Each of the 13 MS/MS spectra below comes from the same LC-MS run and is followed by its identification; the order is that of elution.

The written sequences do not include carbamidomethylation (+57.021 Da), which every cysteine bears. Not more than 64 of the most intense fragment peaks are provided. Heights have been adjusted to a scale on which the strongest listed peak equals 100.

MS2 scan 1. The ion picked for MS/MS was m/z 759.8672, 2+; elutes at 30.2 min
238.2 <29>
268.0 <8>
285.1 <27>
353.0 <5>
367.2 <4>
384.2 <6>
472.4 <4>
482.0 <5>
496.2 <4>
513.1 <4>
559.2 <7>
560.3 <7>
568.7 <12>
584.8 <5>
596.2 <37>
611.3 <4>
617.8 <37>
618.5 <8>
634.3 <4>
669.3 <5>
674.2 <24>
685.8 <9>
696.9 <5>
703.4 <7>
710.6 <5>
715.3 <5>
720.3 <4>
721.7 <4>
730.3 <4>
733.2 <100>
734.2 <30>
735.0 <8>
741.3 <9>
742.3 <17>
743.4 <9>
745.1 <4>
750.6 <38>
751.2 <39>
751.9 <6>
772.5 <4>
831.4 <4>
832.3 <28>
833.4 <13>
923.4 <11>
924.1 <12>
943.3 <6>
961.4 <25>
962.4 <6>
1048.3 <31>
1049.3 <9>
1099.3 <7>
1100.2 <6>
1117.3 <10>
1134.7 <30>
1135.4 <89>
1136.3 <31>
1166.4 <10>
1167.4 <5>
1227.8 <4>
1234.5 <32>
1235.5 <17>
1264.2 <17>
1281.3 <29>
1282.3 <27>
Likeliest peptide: NGLVSSEVHNEDGR(+6), near certain, 99%
Modifications: a heavy SILAC label on R14; Error: +2.2 ppm; Explained intensity: 69%; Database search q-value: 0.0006; Observed mass: 1517.720 Da
Fragment ions:
238.2 y2
268.0 b3-NH3
285.1 b3
353.0 y3
367.2 b4-NH3
384.2 b4
482.0 y4
568.7 y10^2+
596.2 y5
617.8 y11^2+
669.3 b7-H2O
674.2 y12^2+
715.3 y6-H2O
733.2 y6
734.2 y6 isotope
751.2 precursor-H2O^2+
832.3 y7
833.4 y7 isotope
923.4 b9
943.3 y8-H2O
961.4 y8
962.4 y8 isotope
1048.3 y9
1049.3 y9 isotope
1117.3 y10-H2O
1135.4 y10
1136.3 y10 isotope
1166.4 b11
1167.4 b11 isotope
1234.5 y11
1235.5 y11 isotope

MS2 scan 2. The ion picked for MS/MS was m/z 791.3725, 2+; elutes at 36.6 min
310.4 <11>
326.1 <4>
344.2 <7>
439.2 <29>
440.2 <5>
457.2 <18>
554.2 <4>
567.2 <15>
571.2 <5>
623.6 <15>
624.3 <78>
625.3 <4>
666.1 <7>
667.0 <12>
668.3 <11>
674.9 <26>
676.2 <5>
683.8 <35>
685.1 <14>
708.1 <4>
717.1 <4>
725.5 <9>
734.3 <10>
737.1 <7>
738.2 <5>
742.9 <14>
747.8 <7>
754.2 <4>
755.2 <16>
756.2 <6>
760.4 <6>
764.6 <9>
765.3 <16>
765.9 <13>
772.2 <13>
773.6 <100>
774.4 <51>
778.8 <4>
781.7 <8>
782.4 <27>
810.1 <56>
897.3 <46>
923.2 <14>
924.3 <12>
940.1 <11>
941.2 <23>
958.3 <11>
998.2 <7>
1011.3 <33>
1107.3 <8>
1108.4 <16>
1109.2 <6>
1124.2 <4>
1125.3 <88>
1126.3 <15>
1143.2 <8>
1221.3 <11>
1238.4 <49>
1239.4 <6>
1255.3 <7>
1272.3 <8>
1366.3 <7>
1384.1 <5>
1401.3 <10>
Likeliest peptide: NTQINNSWGQEER(+6), near certain, 99%
Modifications: a heavy SILAC label on R13; Error: +1.9 ppm; Explained intensity: 65%; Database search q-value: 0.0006; Observed mass: 1580.730 Da
Fragment ions:
326.1 b3-H2O
344.2 b3
439.2 y3 or b4-H2O
457.2 b4
554.2 b5-NH3
567.2 y4
571.2 b5
624.3 y5
625.3 y5 isotope
668.3 b6-NH3
674.9 y11-H2O^2+
683.8 y11^2+
685.1 b6
734.3 y12^2+
754.2 b7-H2O
755.2 b7-NH3
756.2 b7-NH3 isotope
772.2 b7
782.4 precursor-H2O^2+
810.1 y6
897.3 y7
941.2 b8-NH3
958.3 b8
998.2 b9-NH3
1011.3 y8
1107.3 y9-H2O
1108.4 y9-NH3
1109.2 y9-NH3 isotope
1125.3 y9
1126.3 y9 isotope
1238.4 y10
1239.4 y10 isotope
1272.3 b11
1366.3 y11
1401.3 b12

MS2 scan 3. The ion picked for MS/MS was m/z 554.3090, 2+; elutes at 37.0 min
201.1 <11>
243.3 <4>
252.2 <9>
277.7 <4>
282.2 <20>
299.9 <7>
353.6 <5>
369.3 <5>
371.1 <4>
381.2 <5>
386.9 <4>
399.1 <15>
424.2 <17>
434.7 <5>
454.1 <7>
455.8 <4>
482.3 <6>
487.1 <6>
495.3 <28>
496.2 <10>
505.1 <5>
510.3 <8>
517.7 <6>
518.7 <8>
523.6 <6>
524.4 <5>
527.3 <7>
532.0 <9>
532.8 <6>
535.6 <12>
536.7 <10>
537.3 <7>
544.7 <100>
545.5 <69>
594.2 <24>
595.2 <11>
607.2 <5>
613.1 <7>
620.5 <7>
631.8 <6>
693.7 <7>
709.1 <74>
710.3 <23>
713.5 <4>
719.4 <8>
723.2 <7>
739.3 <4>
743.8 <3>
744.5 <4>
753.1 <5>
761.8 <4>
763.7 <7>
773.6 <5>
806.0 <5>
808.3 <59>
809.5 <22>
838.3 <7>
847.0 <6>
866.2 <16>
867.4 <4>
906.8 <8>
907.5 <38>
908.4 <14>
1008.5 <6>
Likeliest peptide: VTVVDVNEAR(+6), near certain, 99%
Modifications: a heavy SILAC label on R10; Error: +0.7 ppm; Explained intensity: 41%; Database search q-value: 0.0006; Observed mass: 1106.603 Da
Fragment ions:
201.1 b2
252.2 y2
282.2 b3-H2O
399.1 b4
495.3 y4
594.2 y5
595.2 y5 isotope
709.1 y6
808.3 y7
809.5 y7 isotope
838.3 b8-H2O
907.5 y8
908.4 y8 isotope
1008.5 y9

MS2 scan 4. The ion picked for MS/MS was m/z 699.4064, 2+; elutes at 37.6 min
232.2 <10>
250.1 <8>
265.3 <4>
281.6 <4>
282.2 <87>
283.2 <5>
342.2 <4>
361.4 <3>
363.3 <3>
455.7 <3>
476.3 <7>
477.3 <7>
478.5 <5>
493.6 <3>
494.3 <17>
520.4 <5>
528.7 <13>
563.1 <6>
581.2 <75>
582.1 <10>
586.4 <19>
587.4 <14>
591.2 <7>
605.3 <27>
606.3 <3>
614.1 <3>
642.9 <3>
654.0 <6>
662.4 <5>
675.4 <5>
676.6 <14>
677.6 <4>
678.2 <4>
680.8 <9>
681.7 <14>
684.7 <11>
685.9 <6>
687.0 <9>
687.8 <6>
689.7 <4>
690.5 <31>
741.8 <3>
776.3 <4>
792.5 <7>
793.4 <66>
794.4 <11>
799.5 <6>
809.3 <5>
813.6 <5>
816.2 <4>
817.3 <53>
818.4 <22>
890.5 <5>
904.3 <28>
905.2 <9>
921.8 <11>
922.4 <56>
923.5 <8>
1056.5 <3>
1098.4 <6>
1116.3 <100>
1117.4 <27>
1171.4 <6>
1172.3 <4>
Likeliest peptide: LIDK(+6)EVISPDTR(+6), near certain, 99%
Modifications: a heavy SILAC label on K4 and a heavy SILAC label on R12; Error: +1.3 ppm; Explained intensity: 74%; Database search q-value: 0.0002; Observed mass: 1396.798 Da
Fragment ions:
282.2 y2
342.2 b3
494.3 y4
528.7 y9^2+
581.2 y5
582.1 y5 isotope
586.4 y10^2+
605.3 b5
606.3 b5 isotope
642.9 y11^2+
690.5 precursor-H2O^2+
776.3 y7-NH3
793.4 y7
794.4 y7 isotope
799.5 b7-H2O
817.3 b7
818.4 b7 isotope
904.3 b8 or y8-H2O
922.4 y8
923.5 y8 isotope
1056.5 y9
1098.4 b10-H2O
1116.3 b10
1117.4 b10 isotope
1171.4 y10
1172.3 y10 isotope

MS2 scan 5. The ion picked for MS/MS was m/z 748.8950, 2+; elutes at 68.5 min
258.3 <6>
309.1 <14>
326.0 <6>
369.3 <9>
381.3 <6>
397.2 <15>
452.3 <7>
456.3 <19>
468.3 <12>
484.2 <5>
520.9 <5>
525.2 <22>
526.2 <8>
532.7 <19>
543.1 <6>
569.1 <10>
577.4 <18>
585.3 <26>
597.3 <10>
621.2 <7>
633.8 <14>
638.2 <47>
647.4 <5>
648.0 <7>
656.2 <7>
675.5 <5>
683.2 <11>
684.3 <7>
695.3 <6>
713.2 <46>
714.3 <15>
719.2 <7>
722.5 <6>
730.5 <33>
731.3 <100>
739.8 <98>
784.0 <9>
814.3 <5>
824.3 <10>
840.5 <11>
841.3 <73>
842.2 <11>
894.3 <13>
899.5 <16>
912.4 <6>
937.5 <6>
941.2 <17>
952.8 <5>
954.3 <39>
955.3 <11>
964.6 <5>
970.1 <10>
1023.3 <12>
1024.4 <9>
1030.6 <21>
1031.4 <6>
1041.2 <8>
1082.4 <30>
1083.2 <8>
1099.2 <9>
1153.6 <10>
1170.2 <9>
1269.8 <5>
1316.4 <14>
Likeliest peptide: ETLAQLQQEFQR(+6), near certain, 99%
Modifications: a heavy SILAC label on R12; Error: +1.9 ppm; Explained intensity: 59%; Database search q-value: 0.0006; Observed mass: 1495.775 Da
Fragment ions:
309.1 y2
326.0 b3-H2O
397.2 b4-H2O
456.3 y3
525.2 b5-H2O
543.1 b5
577.4 y9^2+
585.3 y4
633.8 y10^2+
638.2 b6-H2O
656.2 b6
695.3 y5-H2O
713.2 y5
714.3 y5 isotope
739.8 precursor-H2O^2+
824.3 y6-NH3
841.3 y6
842.2 y6 isotope
894.3 b8-H2O
912.4 b8
937.5 y7-NH3
954.3 y7
955.3 y7 isotope
1023.3 b9-H2O
1041.2 b9
1082.4 y8
1083.2 y8 isotope
1153.6 y9
1316.4 b11

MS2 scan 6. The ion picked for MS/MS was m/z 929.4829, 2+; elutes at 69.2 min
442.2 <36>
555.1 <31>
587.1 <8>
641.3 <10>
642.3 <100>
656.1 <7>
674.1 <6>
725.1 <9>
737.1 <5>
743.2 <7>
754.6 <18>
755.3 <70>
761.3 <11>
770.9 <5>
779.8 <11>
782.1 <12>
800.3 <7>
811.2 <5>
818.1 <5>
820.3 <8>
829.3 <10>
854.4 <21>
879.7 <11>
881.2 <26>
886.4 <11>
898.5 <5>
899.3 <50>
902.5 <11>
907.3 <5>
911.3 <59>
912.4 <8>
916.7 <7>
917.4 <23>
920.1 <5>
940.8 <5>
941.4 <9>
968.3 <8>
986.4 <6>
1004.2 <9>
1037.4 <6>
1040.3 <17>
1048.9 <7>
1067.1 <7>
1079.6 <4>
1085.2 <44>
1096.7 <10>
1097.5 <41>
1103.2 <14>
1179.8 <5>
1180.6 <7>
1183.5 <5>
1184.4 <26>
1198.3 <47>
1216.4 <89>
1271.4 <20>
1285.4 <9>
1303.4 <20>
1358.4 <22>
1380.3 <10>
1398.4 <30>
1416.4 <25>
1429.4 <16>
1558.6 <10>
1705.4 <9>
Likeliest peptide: SLVEASSSGVSVLSLCEK(+6), near certain, 99%
Modifications: a heavy SILAC label on K18; Error: +0.8 ppm; Explained intensity: 68%; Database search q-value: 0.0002; Observed mass: 1856.951 Da
Fragment ions:
442.2 y3
555.1 y4
587.1 b6
642.3 y5
656.1 b7-H2O
674.1 b7
737.1 y6-H2O
743.2 b8-H2O
755.3 y6
761.3 b8
770.9 y15-H2O^2+
779.8 y15^2+
800.3 b9-H2O
818.1 b9
820.3 y16-H2O^2+
829.3 y16^2+
854.4 y7
899.3 b10-H2O
917.4 b10
941.4 y8
986.4 b11-H2O
1004.2 b11
1040.3 y9
1097.5 y10
1103.2 b12
1184.4 y11
1216.4 b13
1271.4 y12
1285.4 b14-H2O
1303.4 b14
1358.4 y13
1398.4 b15-H2O
1416.4 b15
1429.4 y14
1558.6 y15
1705.4 b17

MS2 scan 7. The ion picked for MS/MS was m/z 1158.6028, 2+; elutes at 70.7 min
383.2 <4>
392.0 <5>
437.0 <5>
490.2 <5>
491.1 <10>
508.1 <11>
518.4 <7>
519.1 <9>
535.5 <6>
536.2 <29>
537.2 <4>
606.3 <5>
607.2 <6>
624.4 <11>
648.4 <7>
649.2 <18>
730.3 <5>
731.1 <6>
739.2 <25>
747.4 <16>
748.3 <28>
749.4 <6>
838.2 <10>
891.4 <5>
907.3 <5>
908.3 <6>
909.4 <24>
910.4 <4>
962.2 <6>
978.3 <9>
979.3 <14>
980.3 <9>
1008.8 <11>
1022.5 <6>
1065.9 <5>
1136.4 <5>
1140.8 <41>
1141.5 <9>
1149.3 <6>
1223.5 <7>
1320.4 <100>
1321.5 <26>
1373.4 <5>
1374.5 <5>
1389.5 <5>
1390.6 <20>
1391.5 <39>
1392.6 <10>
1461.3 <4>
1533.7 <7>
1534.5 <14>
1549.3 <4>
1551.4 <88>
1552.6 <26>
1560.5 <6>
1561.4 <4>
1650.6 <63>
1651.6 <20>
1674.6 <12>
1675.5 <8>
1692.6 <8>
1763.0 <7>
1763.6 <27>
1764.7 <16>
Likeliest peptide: QGNGPVLVCAPSNIAVDQLTEK(+6), near certain, 99%
Modifications: a heavy SILAC label on K22; Error: +1.0 ppm; Explained intensity: 84%; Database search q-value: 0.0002; Observed mass: 2315.191 Da
Fragment ions:
383.2 y3
437.0 b5-NH3
536.2 b6-NH3
537.2 b6-NH3 isotope
607.2 y5-NH3
624.4 y5
649.2 b7-NH3
739.2 y6
747.4 b8-H2O
748.3 b8-NH3
749.4 b8-NH3 isotope
838.2 y7
891.4 y8-H2O
907.3 b9-H2O
908.3 b9-NH3
909.4 y8
910.4 y8 isotope
978.3 b10-H2O
979.3 b10-NH3
980.3 b10-NH3 isotope
1008.8 y19^2+
1022.5 y9
1065.9 y20^2+
1136.4 y10
1149.3 precursor-H2O^2+
1223.5 y11
1320.4 y12
1321.5 y12 isotope
1373.4 y13-H2O
1389.5 b14-H2O
1390.6 b14-NH3
1391.5 y13
1392.6 y13 isotope
1533.7 y14-H2O
1534.5 y14-NH3
1551.4 y14
1552.6 y14 isotope
1560.5 b16-NH3
1561.4 b16-NH3 isotope
1650.6 y15
1651.6 y15 isotope
1674.6 b17-H2O
1675.5 b17-H2O isotope
1692.6 b17
1763.6 y16
1764.7 y16 isotope

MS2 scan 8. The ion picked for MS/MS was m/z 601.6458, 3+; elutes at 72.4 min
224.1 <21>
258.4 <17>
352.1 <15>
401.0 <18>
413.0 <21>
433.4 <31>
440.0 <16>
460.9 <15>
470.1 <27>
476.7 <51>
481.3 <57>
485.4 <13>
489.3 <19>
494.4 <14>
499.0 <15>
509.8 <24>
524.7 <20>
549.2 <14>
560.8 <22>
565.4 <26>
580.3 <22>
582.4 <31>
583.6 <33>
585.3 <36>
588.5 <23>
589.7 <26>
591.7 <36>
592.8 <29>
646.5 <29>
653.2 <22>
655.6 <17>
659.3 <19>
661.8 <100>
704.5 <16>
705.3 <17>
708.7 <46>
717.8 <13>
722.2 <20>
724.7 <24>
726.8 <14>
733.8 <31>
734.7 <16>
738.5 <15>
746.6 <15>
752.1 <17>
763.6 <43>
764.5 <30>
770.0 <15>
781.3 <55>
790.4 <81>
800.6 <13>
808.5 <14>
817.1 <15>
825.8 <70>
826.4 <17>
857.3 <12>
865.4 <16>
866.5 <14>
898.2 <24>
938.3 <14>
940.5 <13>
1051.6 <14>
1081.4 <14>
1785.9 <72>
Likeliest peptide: HATALEELSEQLEQAK(+6), near certain, 99%
Modifications: a heavy SILAC label on K16; Error: +0.1 ppm; Explained intensity: 40%; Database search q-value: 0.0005; Observed mass: 1801.916 Da
Fragment ions:
224.1 y2
352.1 y3
433.4 b8^2+
460.9 y8-H2O^2+
470.1 y8^2+
476.7 b9^2+
481.3 y4
494.4 b5
646.5 y11-H2O^2+
655.6 y11^2+
661.8 b12^2+
704.5 y6-H2O
705.3 y6-NH3
717.8 b13-NH3^2+ or b13-H2O^2+
726.8 b13^2+
738.5 y13-H2O^2+
790.4 b14^2+
817.1 b15-H2O^2+
825.8 b15^2+
865.4 b8
938.3 y8
1051.6 y9
1081.4 b10

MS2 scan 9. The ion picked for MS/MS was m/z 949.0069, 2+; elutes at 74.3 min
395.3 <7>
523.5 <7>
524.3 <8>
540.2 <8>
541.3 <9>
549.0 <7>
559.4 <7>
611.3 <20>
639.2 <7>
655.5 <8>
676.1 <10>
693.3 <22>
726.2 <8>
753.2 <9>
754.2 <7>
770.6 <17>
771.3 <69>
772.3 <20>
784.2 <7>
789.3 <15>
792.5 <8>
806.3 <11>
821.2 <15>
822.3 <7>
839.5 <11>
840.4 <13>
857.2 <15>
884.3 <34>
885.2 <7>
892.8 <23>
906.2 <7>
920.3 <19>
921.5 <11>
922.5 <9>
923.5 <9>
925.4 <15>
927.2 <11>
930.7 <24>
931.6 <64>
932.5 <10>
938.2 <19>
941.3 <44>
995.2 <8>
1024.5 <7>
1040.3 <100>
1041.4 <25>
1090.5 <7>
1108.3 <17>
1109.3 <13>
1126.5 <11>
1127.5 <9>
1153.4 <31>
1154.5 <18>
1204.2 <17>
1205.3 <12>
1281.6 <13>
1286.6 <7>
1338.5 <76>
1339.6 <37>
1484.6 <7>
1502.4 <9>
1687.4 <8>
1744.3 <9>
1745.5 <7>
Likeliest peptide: LTASSVGQIVGLCSEEIK(+6), near certain, 99%
Modifications: a heavy SILAC label on K18; Error: +1.2 ppm; Explained intensity: 59%; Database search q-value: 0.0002; Observed mass: 1895.999 Da
Fragment ions:
395.3 y3
524.3 y4
541.3 b6-H2O
559.4 b6
611.3 y5
726.2 b8-H2O
753.2 y6-H2O
771.3 y6
772.3 y6 isotope
806.3 y15^2+
840.4 b9-NH3
857.2 b9
884.3 y7
885.2 y7 isotope
938.2 b10-H2O
941.3 y8
995.2 b11-H2O
1040.3 y9
1041.4 y9 isotope
1126.5 b12
1127.5 b12 isotope
1153.4 y10
1154.5 y10 isotope
1281.6 y11
1286.6 b13
1338.5 y12
1339.6 y12 isotope
1484.6 b15-H2O
1502.4 b15

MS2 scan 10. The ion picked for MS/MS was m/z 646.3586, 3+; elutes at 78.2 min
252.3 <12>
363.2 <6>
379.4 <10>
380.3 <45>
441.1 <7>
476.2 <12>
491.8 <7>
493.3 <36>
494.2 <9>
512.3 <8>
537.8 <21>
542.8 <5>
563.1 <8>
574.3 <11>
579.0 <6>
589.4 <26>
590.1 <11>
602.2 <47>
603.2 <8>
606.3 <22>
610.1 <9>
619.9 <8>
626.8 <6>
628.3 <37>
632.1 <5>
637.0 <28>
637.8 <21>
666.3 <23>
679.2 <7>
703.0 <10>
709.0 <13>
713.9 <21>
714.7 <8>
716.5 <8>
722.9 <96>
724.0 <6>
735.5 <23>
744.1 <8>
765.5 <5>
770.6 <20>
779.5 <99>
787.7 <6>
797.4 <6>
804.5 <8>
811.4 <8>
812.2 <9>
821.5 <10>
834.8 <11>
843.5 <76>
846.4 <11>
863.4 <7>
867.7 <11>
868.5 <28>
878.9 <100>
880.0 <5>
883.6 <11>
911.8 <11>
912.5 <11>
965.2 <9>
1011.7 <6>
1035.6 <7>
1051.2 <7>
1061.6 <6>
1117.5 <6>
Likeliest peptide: HLLQAPLDDAQEILQAR(+6), near certain, 99%
Modifications: a heavy SILAC label on R17; Error: +3.4 ppm; Explained intensity: 61%; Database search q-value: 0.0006; Observed mass: 1936.054 Da
Fragment ions:
252.3 y2
363.2 y3-NH3
380.3 y3
493.3 y4
494.2 y4 isotope
537.8 b10^2+
589.4 y5-NH3
602.2 b11^2+
606.3 y5
666.3 b12^2+
713.9 b13-H2O^2+
722.9 b13^2+
735.5 y6
770.6 b14-H2O^2+
779.5 b14^2+
787.7 y14^2+
843.5 b15^2+
863.4 y7
878.9 b16^2+

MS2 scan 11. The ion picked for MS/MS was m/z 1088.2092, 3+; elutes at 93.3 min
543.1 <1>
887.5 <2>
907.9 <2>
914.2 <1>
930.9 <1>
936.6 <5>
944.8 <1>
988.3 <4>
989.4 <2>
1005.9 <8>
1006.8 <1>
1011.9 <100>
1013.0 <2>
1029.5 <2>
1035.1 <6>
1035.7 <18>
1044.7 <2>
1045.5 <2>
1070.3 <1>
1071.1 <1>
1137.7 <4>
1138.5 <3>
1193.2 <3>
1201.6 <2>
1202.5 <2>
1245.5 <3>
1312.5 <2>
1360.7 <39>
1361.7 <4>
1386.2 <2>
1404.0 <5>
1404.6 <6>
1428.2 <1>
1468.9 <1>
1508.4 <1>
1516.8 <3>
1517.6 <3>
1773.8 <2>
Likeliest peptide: SAAPESPGYQWLSDGSGVFEIAEASGVR(+6)PGTK(+6), very likely, 90%
Modifications: a heavy SILAC label on R28 and a heavy SILAC label on K32; Error: +2.4 ppm; Explained intensity: 74%; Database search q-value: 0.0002; Observed mass: 3261.606 Da
Fragment ions:
887.5 y18^2+
907.9 y26^3+
1005.9 y29-H2O^3+
1011.9 y29^3+
1035.7 y30^3+
1045.5 y21^2+
1193.2 y23-H2O^2+
1202.5 y23^2+
1360.7 y26^2+
1404.6 y27^2+
1517.6 y29^2+

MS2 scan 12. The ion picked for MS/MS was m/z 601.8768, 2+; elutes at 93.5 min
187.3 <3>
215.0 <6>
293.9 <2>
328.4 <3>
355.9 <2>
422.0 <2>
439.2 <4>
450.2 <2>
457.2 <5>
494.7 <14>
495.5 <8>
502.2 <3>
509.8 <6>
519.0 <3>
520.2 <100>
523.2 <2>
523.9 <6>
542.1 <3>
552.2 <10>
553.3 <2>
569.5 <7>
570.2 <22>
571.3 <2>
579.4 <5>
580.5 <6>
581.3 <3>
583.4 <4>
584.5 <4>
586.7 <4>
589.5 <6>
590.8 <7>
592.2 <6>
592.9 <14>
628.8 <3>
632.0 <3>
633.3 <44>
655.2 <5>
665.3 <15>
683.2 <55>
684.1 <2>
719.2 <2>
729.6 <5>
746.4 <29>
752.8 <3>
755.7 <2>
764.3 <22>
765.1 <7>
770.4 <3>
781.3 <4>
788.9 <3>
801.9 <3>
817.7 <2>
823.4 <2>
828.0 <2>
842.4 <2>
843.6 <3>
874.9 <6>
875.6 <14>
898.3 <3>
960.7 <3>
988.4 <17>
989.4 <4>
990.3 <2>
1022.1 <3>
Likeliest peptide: TLLELIPELR(+6), near certain, 99%
Modifications: a heavy SILAC label on R10; Error: +1.1 ppm; Explained intensity: 66%; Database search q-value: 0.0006; Observed mass: 1201.739 Da
Fragment ions:
215.0 b2
439.2 b4-H2O
457.2 b4
494.7 y8^2+
502.2 y4-H2O
520.2 y4
552.2 b5-H2O
553.3 b5-H2O isotope
570.2 b5
571.3 b5 isotope
592.9 precursor-H2O^2+
633.3 y5
665.3 b6-H2O
683.2 b6
684.1 b6 isotope
746.4 y6
875.6 y7
988.4 y8
989.4 y8 isotope

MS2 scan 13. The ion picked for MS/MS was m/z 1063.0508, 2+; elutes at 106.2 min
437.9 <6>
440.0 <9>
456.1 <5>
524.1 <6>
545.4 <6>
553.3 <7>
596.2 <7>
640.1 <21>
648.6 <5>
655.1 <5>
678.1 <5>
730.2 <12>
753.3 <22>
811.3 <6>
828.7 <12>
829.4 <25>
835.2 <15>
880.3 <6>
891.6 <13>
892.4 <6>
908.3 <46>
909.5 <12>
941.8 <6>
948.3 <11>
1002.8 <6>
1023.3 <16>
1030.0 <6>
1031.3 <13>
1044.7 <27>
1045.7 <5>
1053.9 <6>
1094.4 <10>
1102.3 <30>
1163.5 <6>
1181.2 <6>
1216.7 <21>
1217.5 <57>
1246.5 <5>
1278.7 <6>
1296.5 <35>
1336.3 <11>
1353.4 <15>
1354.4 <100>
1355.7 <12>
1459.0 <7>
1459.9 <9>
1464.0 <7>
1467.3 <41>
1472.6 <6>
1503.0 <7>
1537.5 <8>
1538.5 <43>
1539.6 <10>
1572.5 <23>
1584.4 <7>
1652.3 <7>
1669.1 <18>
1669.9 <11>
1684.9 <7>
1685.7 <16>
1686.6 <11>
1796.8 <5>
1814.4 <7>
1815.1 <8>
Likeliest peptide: AGTLIMALHDASDYLLESAK(+6), near certain, 99%
Modifications: a heavy SILAC label on K20; Error: +0.1 ppm; Explained intensity: 70%; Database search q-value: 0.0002; Observed mass: 2124.087 Da
Fragment ions:
437.9 b5-H2O
440.0 y4
456.1 b5
553.3 y5
640.1 b7-H2O
730.2 b14^2+
753.3 b8-H2O
811.3 y7-H2O
829.4 y7
835.2 y15^2+
880.3 a9
891.6 y16^2+
908.3 b9
948.3 y17^2+
1023.3 b10
1031.3 y9
1053.9 precursor-H2O^2+
1094.4 b11
1102.3 y10
1163.5 b12-H2O
1181.2 b12
1217.5 y11
1296.5 b13
1336.3 y12-H2O
1354.4 y12
1467.3 y13
1538.5 y14
1539.6 y14 isotope
1572.5 b15
1685.7 b16
1686.6 b16 isotope
1796.8 b17-H2O

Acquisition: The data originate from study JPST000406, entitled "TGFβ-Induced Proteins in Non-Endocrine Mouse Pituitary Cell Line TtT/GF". Material from Mus musculus was analysed. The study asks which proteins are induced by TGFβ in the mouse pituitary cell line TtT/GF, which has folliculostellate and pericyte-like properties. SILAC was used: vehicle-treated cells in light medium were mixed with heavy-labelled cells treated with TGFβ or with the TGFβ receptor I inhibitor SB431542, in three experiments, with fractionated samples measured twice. Sample details: strain: TtT/GF; material: cultured cells; silac mix: vehicle (light) and SB431542 TGFβ receptor I inhibitor (heavy); fraction: fraction 4. Digested with trypsin. Mass spectrometer: LTQ Orbitrap. Fragment masses are of low resolution, good to about 0.5 m/z.